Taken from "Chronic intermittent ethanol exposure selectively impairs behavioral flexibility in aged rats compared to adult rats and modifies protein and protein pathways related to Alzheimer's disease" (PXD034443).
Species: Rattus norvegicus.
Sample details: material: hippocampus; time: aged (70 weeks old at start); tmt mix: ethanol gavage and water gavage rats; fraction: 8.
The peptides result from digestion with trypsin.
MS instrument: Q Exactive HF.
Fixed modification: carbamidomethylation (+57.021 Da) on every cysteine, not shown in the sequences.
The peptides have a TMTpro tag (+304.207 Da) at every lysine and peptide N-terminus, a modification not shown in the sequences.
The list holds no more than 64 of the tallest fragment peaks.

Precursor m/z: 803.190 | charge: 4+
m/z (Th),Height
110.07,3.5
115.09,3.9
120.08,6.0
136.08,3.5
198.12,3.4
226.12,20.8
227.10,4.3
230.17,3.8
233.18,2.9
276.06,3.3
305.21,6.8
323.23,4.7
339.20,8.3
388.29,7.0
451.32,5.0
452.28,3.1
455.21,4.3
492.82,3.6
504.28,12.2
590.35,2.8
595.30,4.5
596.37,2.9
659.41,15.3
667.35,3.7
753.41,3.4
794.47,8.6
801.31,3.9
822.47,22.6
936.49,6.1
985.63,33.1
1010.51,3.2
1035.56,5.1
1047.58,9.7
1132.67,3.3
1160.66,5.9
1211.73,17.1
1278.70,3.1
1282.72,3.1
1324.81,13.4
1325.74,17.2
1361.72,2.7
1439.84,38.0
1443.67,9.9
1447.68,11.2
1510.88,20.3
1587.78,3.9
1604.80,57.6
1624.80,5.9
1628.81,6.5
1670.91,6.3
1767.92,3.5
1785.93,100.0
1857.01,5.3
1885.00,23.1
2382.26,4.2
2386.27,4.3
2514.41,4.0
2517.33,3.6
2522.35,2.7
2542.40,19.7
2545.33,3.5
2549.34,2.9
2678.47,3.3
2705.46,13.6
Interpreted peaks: 120.08 [Imm-F], 136.08 [Imm-Y], 198.12 [int PQ-CO], 226.12 [int PQ], 227.10 [int PE], 276.06 [int CD], 305.21 [whole tag], 339.20 [int PQL], 452.28 [b1], 455.21 [int PELD], 504.28 [y4], 596.37 [int KY], 659.41 [int KPE], 667.35 [y5], 822.47 [int PEKY], 985.63 [b3], 1047.58 [int PEKYPQ], 1211.73 [b5], 1324.81 [b6], 1325.74 [y8], 1439.84 [b7], 1510.88 [b8], 1670.91 [b9], 1767.92 [b10-H2O], 1785.93 [b10], 1857.01 [a11], 1885.00 [b11]
Peptide candidates: {"FTKPELDACDVPEKYPQLF": 0.99}
Modifications: only the fixed ones; Chemical formula: C130[13C]21H232N26[15N]6O41S; Theoretical neutral mass: 3208.7300 Da; Source protein: Auxilin (Dnajc6, A0A8I6AMT9); Location: 394-412; Protein's organism: Rattus norvegicus; Measured neutral mass: 3208.731 Da; Cleavage: one end was not made by the enzyme